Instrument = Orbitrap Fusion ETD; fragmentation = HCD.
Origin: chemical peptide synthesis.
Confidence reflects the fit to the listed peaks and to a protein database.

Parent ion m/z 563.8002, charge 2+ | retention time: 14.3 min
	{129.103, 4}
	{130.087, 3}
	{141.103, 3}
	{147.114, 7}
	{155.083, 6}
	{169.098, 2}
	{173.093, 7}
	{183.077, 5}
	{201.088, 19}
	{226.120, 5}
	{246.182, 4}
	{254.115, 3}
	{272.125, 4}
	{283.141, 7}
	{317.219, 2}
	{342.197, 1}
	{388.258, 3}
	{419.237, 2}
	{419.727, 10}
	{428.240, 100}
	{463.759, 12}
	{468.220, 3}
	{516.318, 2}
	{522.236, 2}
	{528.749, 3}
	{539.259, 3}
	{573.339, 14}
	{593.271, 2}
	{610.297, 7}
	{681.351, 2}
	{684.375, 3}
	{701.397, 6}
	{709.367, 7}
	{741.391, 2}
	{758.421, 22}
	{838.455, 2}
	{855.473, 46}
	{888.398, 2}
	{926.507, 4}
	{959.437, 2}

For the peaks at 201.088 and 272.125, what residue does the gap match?
Observed difference: 71.037. Matching residue: alanine (A). Residue mass: 71.037.

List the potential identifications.
1) EAAPGQGQAAVK (prob. 99%)

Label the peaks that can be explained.
y1 = 147.114 | y2 = 246.182 | y3 = 317.219 | y4 = 388.258 | y5 = 516.318 | y6 = 573.339 | y7 = 701.397 | y8 = 758.421 | y9 = 855.473 | y9^2+ = 428.240 | y10 = 926.507 | y10^2+ = 463.759 | b2 = 201.088 | b3 = 272.125 | y1-H2O = 129.103 | y1-NH3 = 130.087 | y7-NH3 = 684.375 | y8-NH3 = 741.391 | y9-NH3^2+ = 419.727 | b2-H2O = 183.077 | b3-H2O = 254.115 | b7-H2O = 593.271 | a2 = 173.093 | internal AP-CO = 141.103 | internal PG = 155.083 | internal AP = 169.098 | internal APG = 226.120 | internal PGQ = 283.141 | internal PGQGQ = 468.220 | internal PGQGQA = 539.259

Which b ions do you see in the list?
b2 and b3.

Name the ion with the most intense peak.
The peak at m/z 428.240 is the ion y9^2+, which here means the last 9 residues (PGQGQAAVK), charge 2+.

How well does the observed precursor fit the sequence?
Error in ppm: +7.1 (calculated m/z 563.7962).

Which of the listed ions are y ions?
y1, y2, y3, y4, y5, y6, y7, y8, y9 and y10.